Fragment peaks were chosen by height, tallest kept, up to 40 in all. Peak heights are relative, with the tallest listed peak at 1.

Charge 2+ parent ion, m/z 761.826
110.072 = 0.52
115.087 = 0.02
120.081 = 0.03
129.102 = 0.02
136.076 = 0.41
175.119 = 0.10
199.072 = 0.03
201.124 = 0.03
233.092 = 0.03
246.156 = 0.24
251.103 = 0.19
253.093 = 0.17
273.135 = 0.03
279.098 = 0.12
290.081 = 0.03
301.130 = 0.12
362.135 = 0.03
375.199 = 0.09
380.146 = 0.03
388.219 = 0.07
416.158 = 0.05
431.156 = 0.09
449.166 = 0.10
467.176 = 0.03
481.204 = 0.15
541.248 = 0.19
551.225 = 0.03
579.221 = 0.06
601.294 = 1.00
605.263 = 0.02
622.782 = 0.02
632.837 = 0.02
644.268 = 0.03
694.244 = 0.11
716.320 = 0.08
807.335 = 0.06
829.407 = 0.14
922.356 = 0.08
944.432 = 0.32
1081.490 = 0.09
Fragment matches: 175.119 (y1), 246.156 (y2), 375.199 (y3), 601.294 (y5), 716.320 (y6), 829.407 (y7), 944.432 (y8), 1081.490 (y9), 541.248 (y9++), 622.782 (y10++), 279.098 (b2), 579.221 (b4), 694.244 (b5), 807.335 (b6), 922.356 (b7), 251.103 (a2), 551.225 (a4), 253.093 (int HD), 273.135 (int YH-CO), 301.130 (int YH), 416.158 (int YHD), 481.204 (int HDLD), 110.072 (immonium H), 136.076 (immonium Y)
Hits:
1. DYYHDLDPEEAR (0.99)
Elemental formula: C66H91N17O25; Monoisotopic mass: 1521.6372 Da; Protein match: Heat shock 70 kDa protein 12B (HSPA12B, Q96MM6); Residues: 124-135; Measured neutral mass: 1521.637 Da; Stretches of unproven order: D1-Y2, P8-E9

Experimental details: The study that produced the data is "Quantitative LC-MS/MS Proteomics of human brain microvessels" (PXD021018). The sample was prepared from Homo sapiens. Conditions of this sample: material: brain microvessels; extract: tryptic peptides (FASP). Digestion of the proteins employed trypsin. MS2 spectra: HCD, acquired on Q Exactive HF.